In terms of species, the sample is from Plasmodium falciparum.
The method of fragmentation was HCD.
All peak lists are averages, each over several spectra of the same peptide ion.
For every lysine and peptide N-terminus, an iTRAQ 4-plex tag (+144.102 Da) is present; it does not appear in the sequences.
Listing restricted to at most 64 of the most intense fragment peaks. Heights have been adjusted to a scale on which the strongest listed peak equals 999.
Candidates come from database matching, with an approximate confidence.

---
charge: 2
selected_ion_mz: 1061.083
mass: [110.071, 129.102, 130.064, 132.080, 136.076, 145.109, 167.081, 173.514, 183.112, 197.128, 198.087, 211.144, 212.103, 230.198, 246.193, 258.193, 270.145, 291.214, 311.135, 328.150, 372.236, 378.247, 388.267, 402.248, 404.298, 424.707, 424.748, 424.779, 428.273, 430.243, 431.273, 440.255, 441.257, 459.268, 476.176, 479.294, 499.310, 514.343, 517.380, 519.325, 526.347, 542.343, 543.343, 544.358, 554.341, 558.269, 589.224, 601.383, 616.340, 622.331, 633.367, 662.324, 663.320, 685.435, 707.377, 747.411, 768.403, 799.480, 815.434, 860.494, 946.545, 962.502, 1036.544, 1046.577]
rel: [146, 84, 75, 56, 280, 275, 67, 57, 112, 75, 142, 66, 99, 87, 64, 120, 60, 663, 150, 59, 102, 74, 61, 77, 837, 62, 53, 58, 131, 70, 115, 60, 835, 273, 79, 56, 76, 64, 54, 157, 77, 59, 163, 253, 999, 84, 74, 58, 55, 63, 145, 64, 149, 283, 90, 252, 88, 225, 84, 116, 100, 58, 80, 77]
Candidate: LNSIINFEWINNDLK
Assignment confidence: near certain, 99%
Theoretical neutral mass: 2120.1510 Da
Intensity explained: 59%
Bonds covered: 13 of 14
Residues the ladder does not order: none
Labelled peaks:
291.214 → y1
404.298 → y2
519.325 → y3
633.367 → y4
747.411 → y5
860.494 → y6
1046.577 → y7
258.193 → b1
372.236 → b2
459.268 → b3
685.435 → b5
799.480 → b6
946.545 → b7
616.340 → y4-17
441.257 → b3-18
554.341 → b4-18
230.198 → a1
431.273 → a3
145.109 → whole tag